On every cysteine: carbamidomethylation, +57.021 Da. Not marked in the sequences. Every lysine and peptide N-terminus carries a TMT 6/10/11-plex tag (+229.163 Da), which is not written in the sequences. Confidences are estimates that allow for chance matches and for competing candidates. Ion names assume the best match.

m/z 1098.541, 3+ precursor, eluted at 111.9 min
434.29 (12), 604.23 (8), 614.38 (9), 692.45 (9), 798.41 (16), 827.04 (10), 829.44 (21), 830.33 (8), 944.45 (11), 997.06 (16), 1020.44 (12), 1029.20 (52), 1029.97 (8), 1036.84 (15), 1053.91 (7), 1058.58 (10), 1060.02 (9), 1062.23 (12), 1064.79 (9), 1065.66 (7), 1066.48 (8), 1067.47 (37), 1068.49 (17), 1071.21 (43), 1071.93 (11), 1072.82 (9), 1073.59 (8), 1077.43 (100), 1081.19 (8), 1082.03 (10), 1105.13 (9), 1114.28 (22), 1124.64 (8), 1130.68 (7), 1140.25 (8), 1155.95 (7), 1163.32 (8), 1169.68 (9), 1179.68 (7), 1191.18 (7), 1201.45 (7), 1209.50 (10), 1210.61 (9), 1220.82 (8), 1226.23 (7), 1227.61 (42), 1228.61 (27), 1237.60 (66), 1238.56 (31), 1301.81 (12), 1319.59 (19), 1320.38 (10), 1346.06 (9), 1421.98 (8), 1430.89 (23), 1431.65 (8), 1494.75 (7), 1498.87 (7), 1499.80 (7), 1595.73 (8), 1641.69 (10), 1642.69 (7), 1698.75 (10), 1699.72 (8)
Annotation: 692.45 y6, 829.44 y7 +H, 944.45 y8 +D, 1130.68 y10 +SV, 1227.61 y11 +P, 614.38 y11++, 1498.87 y14 +P[+15.9949]GT, 1595.73 y15 +P, 827.04 y16++ +G, 1029.20 y20++, 1114.28 y22++ +GL, 1346.06 y27++, 1430.89 y29++ +P[+15.9949]G, 434.29 b2 +GF, 604.23 b4 +P[+15.9949]G, 1067.47 b9, 1124.64 b10 +G, 1237.60 b11 +L, 1494.75 b14 +P[+15.9949]GS, 1641.69 b15 +M[+15.9949], 1698.75 b16 +G, 1301.81 b25++, 1105.13 y22-H2O++, 798.41 b6 or y15++, 1020.44 y20-NH3++ or y20-H2O++, 830.33 y7 isotope, 1068.49 b9 isotope, 1228.61 y11 isotope, 1238.56 b11 isotope, 1499.80 y14 isotope, 1642.69 b15 isotope, 1699.72 b16 isotope
ID: GFP[+15.9949]GPPGPDGLP[+15.9949]GSM[+15.9949]GPP[+15.9949]GTPSVDHGFLVTR (55%); GFPGPP[+15.9949]GPDGLP[+15.9949]GSM[+15.9949]GPP[+15.9949]GTPSVDHGFLVTR (10%)
Measured neutral mass: 3292.601 Da

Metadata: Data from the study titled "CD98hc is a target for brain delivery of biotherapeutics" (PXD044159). Sample organism: Homo sapiens. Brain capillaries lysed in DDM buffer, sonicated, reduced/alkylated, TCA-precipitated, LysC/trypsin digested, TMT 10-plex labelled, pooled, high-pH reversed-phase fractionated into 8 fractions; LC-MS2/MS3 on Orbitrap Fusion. Enzyme used for proteolysis: trypsin. The peptide ions were fragmented by CID; the mass spectrometer was Orbitrap Fusion. MS2 resolution: low (0.5 m/z tolerance).